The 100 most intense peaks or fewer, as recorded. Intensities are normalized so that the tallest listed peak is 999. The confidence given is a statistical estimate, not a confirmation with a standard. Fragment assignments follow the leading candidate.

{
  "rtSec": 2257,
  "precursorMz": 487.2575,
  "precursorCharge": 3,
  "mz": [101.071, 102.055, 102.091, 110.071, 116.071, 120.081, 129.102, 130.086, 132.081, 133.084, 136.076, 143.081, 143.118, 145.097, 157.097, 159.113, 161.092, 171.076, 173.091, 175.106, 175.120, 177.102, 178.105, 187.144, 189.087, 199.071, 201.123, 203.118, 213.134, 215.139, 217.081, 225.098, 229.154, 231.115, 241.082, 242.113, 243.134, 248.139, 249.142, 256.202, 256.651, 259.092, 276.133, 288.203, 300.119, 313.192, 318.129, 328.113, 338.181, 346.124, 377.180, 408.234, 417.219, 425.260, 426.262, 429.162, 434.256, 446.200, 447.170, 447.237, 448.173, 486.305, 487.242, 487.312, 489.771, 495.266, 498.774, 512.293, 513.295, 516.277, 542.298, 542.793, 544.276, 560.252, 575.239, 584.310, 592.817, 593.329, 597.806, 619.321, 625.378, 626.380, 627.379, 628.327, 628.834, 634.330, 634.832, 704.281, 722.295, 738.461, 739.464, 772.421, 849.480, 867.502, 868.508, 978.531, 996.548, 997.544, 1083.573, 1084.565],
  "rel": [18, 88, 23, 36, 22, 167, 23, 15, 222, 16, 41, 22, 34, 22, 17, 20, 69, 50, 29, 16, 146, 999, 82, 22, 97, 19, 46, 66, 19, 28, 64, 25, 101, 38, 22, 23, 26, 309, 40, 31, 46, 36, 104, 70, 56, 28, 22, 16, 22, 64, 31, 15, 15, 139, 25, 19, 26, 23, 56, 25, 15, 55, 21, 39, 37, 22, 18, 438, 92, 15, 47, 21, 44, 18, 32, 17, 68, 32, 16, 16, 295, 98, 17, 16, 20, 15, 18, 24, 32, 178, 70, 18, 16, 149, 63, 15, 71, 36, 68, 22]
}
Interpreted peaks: 102.055 [immonium E] | 110.071 [immonium H] | 120.081 [immonium F] | 145.097 [internal AT-CO] | 161.092 [internal TS-CO] | 171.076 [internal TS-H2O] | 173.091 [internal AT] | 175.120 [y1] | 177.102 [a1] | 178.105 [a1 iso1] | 189.087 [internal TS] | 199.071 [internal SE-H2O] | 201.123 [internal LS] | 213.134 [y3++] | 215.139 [internal EL-CO] | 217.081 [internal SE] | 225.098 [internal SH] | 241.082 [internal EE-H2O] | 243.134 [internal EL] | 248.139 [a2] | 249.142 [a2 iso1] | 256.651 [y4++] | 259.092 [internal EE] | 276.133 [b2] | 288.203 [y2] | 300.119 [internal TSE-H2O] | 313.192 [y5++] | 318.129 [internal TSE] | 328.113 [internal SEE-H2O] | 338.181 [internal LSH] | 346.124 [internal SEE] | 377.180 [b3] | 408.234 [y3-NH3] | 425.260 [y3] | 426.262 [y3 iso1] | 434.256 [y7++] | 446.200 [b4-H2O] | 447.170 [internal TSEE] | 448.173 [internal TSEE iso1] | 489.771 [y8-H2O++] | 495.266 [y4-NH3] | 498.774 [y8++] | 512.293 [y4] | 513.295 [y4 iso1] | 542.298 [y9++] | 575.239 [b5-H2O] | 584.310 [y10-NH3++] | 592.817 [y10++] | 619.321 [y11-H2O++] | 625.378 [y5] | 626.380 [y5 iso1] | 627.379 [y5 iso2] | 628.327 [y11++] | 628.834 [y11++ iso1] | 704.281 [b6-H2O] | 722.295 [b6] | 738.461 [y6] | 739.464 [y6 iso1] | 849.480 [y7-H2O] | 867.502 [y7] | 868.508 [y7 iso1] | 978.531 [y8-H2O] | 996.548 [y8] | 997.544 [y8 iso1] | 1083.573 [y9]
What it could be:
  [Carbamidomethyl]-FATSEELLSHLR [fairly high]
Mods: carbamidomethylation on the N-terminus
Chemical formula: C64H102N18O21
Calculated monoisotopic mass: 1458.7467 Da
Precursor error: +2.7 ppm
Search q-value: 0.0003
Order not fixed by the main ion series: none

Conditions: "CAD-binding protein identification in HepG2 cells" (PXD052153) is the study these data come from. The material is from Homo sapiens. Sample details: strain: HepG2; material: cell lysate; genotype: stable expression of FLAG-tagged CAD; treatment: pull-down with bait FLAG-CAD; extract: anti-FLAG M2 affinity purification, on-bead tryptic digest. Digestion of the proteins employed trypsin. Acquired on Q Exactive with HCD.